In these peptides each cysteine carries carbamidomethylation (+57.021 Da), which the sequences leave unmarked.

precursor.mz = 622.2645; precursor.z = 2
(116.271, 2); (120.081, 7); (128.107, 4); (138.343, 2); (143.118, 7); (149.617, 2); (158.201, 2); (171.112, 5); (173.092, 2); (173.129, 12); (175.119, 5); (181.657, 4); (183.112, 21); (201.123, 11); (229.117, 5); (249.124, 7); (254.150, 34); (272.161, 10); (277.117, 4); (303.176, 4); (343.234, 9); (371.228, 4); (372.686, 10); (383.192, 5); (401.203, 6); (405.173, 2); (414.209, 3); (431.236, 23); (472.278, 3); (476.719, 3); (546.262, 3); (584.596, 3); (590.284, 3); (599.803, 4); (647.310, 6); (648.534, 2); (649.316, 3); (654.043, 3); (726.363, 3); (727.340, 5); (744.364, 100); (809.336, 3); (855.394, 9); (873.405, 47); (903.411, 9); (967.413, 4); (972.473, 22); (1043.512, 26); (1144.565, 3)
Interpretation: FESACM[Oxidation]AANAR - 0.90
Modified residues: oxidation on M6
Molecular formula: C49H78N16O18S2
Monoisotopic mass: 1242.5121 Da
Mass error: +1.9 ppm
Matched intensity: 15%
Bond coverage: 5 of 10
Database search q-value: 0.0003
From protein: 2'-acyl-2-O-sulfo-trehalose (hydroxy)phthioceranyltransferase PapA1 (papA1, P9WIK9)
Position in protein: 275-285
Species: Mycobacterium tuberculosis
Observed mass: 1242.514 Da
Order not shown by the fragments: F1-E2, S3-A4, M6-A7, A8-A10
Fragment annotation: 120.081 = imm F, 175.119 = y1, 249.124 = a2, 277.117 = b2, 405.173 = y7^2, 414.209 = y4-NH3, 431.236 = y4, 649.316 = y6, 809.336 = y7, 903.411 = y9-CH4SO, 967.413 = y9
Likely co-fragmented peptide: VTAVEPTDQGAR (2+), giving 201.123 = b2, 272.161 = b3, 303.176 = y3, 371.228 = b4, 546.262 = y5, 647.310 = y6, 744.364 = y7, 873.405 = y8, 972.473 = y9, 1043.512 = y10, 1144.565 = y11

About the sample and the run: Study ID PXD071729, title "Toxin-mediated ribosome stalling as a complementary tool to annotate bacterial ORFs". The sample material stems from Mycobacterium tuberculosis H37Rv. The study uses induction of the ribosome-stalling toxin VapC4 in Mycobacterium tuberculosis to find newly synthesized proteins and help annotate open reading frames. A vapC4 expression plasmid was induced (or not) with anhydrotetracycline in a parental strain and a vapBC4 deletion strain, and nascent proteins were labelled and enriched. Cleavage enzyme: trypsin. Measurements were performed with Orbitrap Eclipse as the instrument.